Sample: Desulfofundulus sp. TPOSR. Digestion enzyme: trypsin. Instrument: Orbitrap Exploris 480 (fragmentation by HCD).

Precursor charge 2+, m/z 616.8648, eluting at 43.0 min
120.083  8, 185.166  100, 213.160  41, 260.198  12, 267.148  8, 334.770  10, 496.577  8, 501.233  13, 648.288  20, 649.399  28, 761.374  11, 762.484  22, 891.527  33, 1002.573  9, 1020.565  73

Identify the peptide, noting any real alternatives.
LVEEIFEIIK [near certain, 99%]

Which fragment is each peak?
{"F immonium": 120.083, "a_2": 185.166, "b_2": 213.160, "y_2": 260.198, "y_5": 649.399, "y_6": 762.484, "y_7": 891.527, "y_8-H2O": 1002.573, "y_8": 1020.565}